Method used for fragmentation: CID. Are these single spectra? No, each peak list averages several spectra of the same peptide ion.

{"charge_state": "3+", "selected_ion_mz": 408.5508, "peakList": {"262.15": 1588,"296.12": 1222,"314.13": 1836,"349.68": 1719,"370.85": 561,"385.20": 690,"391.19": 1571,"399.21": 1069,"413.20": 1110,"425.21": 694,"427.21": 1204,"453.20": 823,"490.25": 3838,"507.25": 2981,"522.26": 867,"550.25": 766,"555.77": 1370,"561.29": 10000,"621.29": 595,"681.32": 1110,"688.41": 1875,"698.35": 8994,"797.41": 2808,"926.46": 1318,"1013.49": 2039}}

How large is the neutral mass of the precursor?
With 1.00728 as the proton mass, (m/z − 1.00728) × 3 = 1222.631 Da.

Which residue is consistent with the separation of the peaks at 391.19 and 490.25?
Difference 99.06, in line with valine (V) (residue mass 99.07).

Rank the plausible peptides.
LPSEVHAVESR
Confidence: 0.99
Also possible: -

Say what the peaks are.
ion	m/z
y2	262.15
PSE-18 internal	296.12
PSE internal	314.13
y6^2	349.68
y10^3	370.85
y3	391.19
y7^2	399.21
PSEV internal	413.20
b4	427.21
SEVH internal	453.20
y4	490.25
y9^2	507.25
PSEVH internal	550.25
y10^2	555.77
y5	561.29
PSEVHA internal	621.29
y6-17	681.32
y6	698.35
y7	797.41
y8	926.46
y9	1013.49